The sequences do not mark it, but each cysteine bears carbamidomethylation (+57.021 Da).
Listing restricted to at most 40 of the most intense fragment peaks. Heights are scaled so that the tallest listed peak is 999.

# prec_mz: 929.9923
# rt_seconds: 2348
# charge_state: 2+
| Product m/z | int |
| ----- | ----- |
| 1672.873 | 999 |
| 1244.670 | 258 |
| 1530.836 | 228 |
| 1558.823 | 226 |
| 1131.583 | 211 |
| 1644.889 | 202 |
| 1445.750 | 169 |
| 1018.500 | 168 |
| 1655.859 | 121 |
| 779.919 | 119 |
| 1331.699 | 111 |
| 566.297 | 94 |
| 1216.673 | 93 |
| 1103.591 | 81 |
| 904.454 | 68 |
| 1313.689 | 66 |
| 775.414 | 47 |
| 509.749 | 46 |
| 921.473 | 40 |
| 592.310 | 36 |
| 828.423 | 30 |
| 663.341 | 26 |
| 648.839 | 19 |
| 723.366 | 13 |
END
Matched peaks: b(9)^2+ (509.749); b(10)^2+ (566.297); b(13)^2+ (723.366); b(7) (775.414); b(14)^2+ (779.919); b(15)-NH3^2+ (828.423); b(8) (904.454); prec-NH3^2+ (921.473); b(9) (1018.500); a(10) (1103.591); b(10) (1131.583); a(11) (1216.673); b(11) (1244.670); b(12)-H2O (1313.689); b(12) (1331.699); b(13) (1445.750); a(14) (1530.836); b(14) (1558.823); a(15) (1644.889); b(15)-NH3 (1655.859); b(15) (1672.873)
Rank 1: RTFLAGEENLLSNLNPA, probability 0.99
Elemental formula: C81H131N23O27
Calculated mass: 1857.9585 Da
Precursor mass error: +6.2 ppm
Backbone bonds with an ion: 9 of 16
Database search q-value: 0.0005
Peptide ends: one end was not made by the enzyme
Order not shown by the fragments: R1-E7, P16-A17

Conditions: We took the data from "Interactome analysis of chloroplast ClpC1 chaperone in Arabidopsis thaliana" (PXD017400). Origin (species): Arabidopsis thaliana. Sample details: material: rosette leaf, StrepTactin affinity eluate. The digest was prepared with trypsin. The peptides were measured on Q Exactive.